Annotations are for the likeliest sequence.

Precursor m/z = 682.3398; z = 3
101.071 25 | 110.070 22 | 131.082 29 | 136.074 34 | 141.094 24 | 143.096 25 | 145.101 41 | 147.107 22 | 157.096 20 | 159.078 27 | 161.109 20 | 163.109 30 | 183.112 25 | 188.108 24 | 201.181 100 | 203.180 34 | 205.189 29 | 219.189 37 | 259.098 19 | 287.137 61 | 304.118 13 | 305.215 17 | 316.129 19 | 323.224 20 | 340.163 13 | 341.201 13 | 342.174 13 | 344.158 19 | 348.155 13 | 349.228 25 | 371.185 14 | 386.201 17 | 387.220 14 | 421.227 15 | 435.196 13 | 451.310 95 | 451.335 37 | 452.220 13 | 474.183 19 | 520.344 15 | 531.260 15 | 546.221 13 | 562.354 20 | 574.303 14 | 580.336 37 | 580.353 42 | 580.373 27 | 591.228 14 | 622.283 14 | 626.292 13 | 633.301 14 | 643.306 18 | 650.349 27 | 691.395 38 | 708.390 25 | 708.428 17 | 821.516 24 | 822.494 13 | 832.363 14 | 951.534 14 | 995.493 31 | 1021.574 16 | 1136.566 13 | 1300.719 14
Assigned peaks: y_1 at 451.310; b_3 at 287.137; y_2 at 580.353; y_3-NH3 at 691.395; a_2 at 131.082; b_2 at 159.078; immonium Q at 101.071; y_4 at 821.516; y_2-H2O at 562.354; b_7-H2O at 643.306; tag ion at 305.215; b_4 at 386.201; y_3 at 708.428; y_6 at 1021.574; int(FAE) at 348.155
Candidates, best first:
1. SAQVTSSTDFAELQEK(itraq8) [99%]
Mods: an iTRAQ 8-plex tag on K16
Molecular formula: C80[13C]7H141N22[15N]O33
Monoisotopic mass: 2044.0267 Da
Precursor error: -14.2 ppm
Intensity explained: 29%
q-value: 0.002
Protein: ATP citrate synthase (Ahy_A05g025243, A0A445D8E6)
Protein positions: 40-55
Precursor neutral mass: 2043.998 Da

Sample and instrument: The sample derives from Arachis hypogaea. Protease: trypsin. Which instrument? TripleTOF 5600.